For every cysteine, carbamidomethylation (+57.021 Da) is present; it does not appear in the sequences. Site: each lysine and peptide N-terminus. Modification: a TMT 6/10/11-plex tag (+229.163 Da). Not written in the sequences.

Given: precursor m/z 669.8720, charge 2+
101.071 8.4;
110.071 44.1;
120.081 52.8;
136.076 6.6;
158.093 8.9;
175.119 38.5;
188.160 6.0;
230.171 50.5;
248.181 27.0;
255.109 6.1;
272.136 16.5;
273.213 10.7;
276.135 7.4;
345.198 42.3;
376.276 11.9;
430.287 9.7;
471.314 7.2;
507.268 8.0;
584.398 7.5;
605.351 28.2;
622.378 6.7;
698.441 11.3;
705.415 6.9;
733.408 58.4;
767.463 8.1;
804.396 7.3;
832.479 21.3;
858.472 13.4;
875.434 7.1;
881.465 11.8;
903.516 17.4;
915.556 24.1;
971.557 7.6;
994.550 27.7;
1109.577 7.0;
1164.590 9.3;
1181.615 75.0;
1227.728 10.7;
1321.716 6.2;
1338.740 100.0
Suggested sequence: DLFQVAFNR (confidence 0.99)
PTMs: only the fixed ones
Chemical formula: C59[13C]4H96N15[15N]O16
Monoisotopic mass: 1337.7295 Da
Bond coverage: 7 of 8
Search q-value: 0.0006
Protein: Cytoplasmic dynein 1 heavy chain 1 (DYNC1H1, Q14204)
Species: Homo sapiens
Neutral mass: 1337.729 Da
Marked peaks:
101.071  imm Q
120.081  imm F
158.093  y1-17
175.119  y1
230.171  whole tag
272.136  y2-17
276.135  internal FQ
345.198  b1
430.287  a2
507.268  y4
605.351  b3
705.415  a4
733.408  b4
832.479  b5
881.465  y7
903.516  b6
994.550  y8
1338.740  precursor

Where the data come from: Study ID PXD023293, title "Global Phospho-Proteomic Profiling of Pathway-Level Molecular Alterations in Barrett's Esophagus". Origin (species): Homo sapiens. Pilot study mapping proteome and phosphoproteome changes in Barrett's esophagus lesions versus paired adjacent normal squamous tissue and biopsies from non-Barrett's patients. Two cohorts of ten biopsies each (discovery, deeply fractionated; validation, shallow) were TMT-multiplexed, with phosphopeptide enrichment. Proteolysis: trypsin. The data come from Q Exactive HF-X. The software merged each recognised isotope cluster into one peak at charge 1.